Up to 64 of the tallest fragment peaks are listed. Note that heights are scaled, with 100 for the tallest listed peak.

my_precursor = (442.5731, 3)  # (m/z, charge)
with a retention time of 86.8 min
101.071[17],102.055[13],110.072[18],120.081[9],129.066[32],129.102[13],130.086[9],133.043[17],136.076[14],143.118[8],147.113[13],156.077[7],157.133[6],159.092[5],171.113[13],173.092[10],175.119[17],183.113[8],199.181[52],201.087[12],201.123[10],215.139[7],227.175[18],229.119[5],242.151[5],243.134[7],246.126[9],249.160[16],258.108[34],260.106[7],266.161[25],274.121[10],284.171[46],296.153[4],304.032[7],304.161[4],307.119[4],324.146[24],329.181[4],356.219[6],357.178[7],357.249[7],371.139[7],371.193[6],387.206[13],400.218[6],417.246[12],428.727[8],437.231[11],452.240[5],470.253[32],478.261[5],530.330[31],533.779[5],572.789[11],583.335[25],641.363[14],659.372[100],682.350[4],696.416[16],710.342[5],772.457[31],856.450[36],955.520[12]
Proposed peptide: LGAEVC(+57.02)ILWHK
Match confidence: 99%
Modifications: carbamidomethylation on C6
Theoretical neutral mass: 1324.6962 Da
Share of listed intensity explained: 42%
Cleavages seen: 9 of 10
Source protein: Phosphoribosylformylglycinamidine synthase subunit PurQ (purQ, A0AAI8MJ63)
Position in protein: 24-34
Measured neutral mass: 1324.697 Da
Annotation: E immonium = 102.06; H immonium = 110.07; y1-H2O = 129.10; y1-NH3 = 130.09; C(cam) immonium = 133.04; a2 = 143.12; y1 = 147.11; W immonium = 159.09; b2 = 171.11; b3 = 242.15; int(GAE) = 258.11; y2-H2O = 266.16; y2 = 284.17; int(GAEV) = 357.18; b4 = 371.19; int(C(+57.02)IL) = 387.21; y6++ = 428.73; int(LWH) = 437.23; y3-H2O = 452.24; b5 = 470.25; y7++ = 478.26; y8-H2O++ = 533.78; y4 = 583.34; y5 = 696.42; b8 = 856.45; y7 = 955.52
Probable co-eluting peptide: LLEILER, 2+, precursor 443.27. Ions: y1 = 175.12; b2 = 227.18; y2 = 304.16; b3 = 356.22; y3 = 417.25; y4 = 530.33; y5 = 659.37; y6 = 772.46

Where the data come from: In terms of species, the sample is from Helicobacter cinaedi CCUG 18818 = ATCC BAA-847. Bacterial cells lysed in SDS/urea, reduced with DTT, alkylated with iodoacetamide, trypsin digested, StageTip desalted; nanoLC on 50 cm C18 column, Q Exactive HF-X DDA top-15 HCD; Mascot and X! Tandem search. The sample: strain: ATCC BAA-847. The digesting enzyme was trypsin.